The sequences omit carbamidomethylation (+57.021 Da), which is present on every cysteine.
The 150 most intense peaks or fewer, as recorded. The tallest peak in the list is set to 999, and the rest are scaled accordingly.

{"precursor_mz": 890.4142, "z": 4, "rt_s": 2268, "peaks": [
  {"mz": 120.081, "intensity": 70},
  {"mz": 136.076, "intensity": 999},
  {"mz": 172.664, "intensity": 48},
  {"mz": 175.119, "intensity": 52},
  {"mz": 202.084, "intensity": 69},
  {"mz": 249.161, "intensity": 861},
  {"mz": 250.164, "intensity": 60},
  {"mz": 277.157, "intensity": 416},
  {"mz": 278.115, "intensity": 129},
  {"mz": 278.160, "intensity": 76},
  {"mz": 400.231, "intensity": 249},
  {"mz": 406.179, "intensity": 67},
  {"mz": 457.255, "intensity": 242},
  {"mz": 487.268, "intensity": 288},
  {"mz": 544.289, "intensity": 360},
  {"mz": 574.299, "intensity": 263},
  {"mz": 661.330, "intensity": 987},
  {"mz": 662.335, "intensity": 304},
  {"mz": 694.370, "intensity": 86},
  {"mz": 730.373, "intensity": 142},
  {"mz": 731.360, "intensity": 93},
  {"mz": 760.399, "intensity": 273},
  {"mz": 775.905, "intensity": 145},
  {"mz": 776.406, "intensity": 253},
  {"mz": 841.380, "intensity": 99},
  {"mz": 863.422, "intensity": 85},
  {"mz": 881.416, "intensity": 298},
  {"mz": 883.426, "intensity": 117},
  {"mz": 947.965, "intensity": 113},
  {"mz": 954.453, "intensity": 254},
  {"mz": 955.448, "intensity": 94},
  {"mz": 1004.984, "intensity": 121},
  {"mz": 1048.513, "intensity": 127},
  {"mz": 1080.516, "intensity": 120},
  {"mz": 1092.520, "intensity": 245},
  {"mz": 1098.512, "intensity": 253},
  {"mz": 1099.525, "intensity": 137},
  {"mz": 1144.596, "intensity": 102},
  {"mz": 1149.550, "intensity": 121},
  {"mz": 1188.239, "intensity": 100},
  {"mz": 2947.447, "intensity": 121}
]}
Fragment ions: {"136.076": "Y immonium", "661.330": "y6", "249.161": "a2", "277.157": "b2", "662.335": "y6 iso1", "487.268": "y4", "760.399": "y7", "574.299": "y5", "954.453": "b8", "776.406": "y14^2+ iso1", "1098.512": "b10", "400.231": "y3", "775.905": "y14^2+", "1099.525": "b10 iso1", "278.115": "YN internal", "1048.513": "y19^2+", "1004.984": "y18^2+", "1080.516": "b10-H2O", "883.426": "b7", "1144.596": "y11", "955.448": "b8 iso1", "694.370": "y13^2+", "278.160": "b2 iso1", "120.081": "F immonium", "202.084": "NS internal", "250.164": "a2 iso1", "175.119": "y1"}
Candidate: IYSDKEFAGSYNSSDDEVYSRPSSLVSSSPQR selected as M+1
Match probability: 0.80
Alternatives: IYSDKEFAGSYN(deam)SSDDEVYSRPSSLVSSSPQR (0.10)
Protein: TBC1 domain family member 9 (TBC1D9, Q6ZT07) | Location: 406-437

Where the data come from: The biological material was derived from Homo sapiens. Proteins were proteolysed with trypsin. Note that fragmentation was by HCD.